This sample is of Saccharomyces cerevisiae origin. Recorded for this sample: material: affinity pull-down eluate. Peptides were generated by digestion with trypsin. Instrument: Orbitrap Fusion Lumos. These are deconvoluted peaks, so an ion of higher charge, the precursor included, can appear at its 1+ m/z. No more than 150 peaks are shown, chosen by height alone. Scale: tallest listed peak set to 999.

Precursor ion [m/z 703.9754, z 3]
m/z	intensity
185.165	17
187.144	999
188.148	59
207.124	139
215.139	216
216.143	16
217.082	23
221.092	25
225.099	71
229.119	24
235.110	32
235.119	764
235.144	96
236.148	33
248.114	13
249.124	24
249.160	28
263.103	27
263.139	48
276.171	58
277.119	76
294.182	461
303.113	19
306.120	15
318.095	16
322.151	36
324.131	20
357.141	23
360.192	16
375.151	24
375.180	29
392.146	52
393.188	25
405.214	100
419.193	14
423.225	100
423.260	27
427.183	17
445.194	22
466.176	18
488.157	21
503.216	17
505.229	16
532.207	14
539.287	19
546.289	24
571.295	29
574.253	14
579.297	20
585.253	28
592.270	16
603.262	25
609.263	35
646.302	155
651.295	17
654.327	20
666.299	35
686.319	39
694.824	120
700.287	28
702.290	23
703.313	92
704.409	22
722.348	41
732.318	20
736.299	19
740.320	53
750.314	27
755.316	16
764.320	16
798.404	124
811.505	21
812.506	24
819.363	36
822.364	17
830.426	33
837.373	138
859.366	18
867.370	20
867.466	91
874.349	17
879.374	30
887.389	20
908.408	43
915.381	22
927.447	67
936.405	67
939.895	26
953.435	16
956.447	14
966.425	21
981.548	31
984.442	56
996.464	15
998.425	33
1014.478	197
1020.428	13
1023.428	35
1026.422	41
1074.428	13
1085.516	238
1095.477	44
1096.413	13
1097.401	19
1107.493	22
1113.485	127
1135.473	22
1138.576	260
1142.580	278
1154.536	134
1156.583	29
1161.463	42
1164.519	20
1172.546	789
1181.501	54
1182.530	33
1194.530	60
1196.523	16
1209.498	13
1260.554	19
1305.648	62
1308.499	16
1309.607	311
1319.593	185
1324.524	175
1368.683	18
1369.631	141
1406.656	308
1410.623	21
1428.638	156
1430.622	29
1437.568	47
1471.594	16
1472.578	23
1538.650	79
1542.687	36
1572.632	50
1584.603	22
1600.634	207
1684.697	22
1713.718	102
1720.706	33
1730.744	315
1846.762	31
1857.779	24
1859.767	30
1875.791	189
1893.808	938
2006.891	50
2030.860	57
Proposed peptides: unassigned
Measured neutral mass: 2108.904 Da